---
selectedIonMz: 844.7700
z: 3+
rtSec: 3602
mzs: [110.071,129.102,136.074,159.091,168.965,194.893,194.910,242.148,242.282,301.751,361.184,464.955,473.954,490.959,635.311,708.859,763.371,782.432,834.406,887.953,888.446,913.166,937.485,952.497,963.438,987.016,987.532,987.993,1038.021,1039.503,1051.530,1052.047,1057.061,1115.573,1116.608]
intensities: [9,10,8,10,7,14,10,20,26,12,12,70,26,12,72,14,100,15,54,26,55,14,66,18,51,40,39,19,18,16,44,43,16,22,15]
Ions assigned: 136.074 = imm Y, 242.148 = int(LQ), 635.311 = y5, 763.371 = y7, 834.406 = y8, 887.953 = y17 2+, 937.485 = y18 2+, 963.438 = y9, 987.016 = y19 2+, 1051.530 = y20 2+, 1115.573 = y21 2+
Hits:
- STLQEVVGIRSDLAVEAGAPYAER as its M+1 isotope, probability 0.90
Chemical formula: C109H179N31O38; Monoisotopic mass: 2530.3027 Da; Cleavages seen: 9 of 23; Protein match: Immunoglobulin superfamily member 8 (IGSF8, Q969P0); Protein positions: 214-237; Measured neutral mass: 2531.288 Da (M+1 peak)

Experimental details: Material from Homo sapiens was analysed. The protein sample was treated with trypsin for digestion. The experiment used HCD for fragmentation.